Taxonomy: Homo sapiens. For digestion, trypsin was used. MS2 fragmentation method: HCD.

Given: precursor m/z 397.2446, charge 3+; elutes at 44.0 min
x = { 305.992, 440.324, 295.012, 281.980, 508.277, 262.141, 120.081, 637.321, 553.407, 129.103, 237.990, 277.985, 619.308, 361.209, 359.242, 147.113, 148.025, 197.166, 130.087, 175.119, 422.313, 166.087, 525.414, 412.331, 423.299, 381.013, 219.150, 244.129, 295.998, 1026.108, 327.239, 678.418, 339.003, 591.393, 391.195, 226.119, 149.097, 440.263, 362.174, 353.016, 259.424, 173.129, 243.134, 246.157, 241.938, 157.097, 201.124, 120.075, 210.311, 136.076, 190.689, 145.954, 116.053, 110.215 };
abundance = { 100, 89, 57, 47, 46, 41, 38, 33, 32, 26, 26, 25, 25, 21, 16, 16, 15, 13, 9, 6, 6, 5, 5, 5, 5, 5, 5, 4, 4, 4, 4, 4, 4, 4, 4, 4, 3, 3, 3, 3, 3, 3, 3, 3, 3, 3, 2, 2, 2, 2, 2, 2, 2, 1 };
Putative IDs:
* KVVLIEFVDK 0.99
Mods: none
Molecular formula: C57H96N12O15
Calculated monoisotopic mass: 1188.7118 Da
Precursor error: +0.1 ppm
Cleavages seen: 7 of 9
Protein: Pyridoxal phosphate phosphatase PHOSPHO2 (PHOSPHO2, Q8TCD6)
Position in protein: 154-163
Observed mass: 1188.712 Da
Order not fixed by the main ion series: K1-V3
Assigned peaks: 147.11 y1 | 262.14 y2 | 361.21 y3 | 508.28 y4 | 637.32 y5 | 327.24 b3 | 440.32 b4 | 553.41 b5 | 129.10 y1-H2O | 130.09 y1-NH3 | 244.13 y2-H2O | 619.31 y5-H2O | 422.31 b4-H2O | 423.30 b4-NH3 | 412.33 a4 | 525.41 a5 | 243.13 internal IE | 362.17 internal FVD | 120.08 immonium F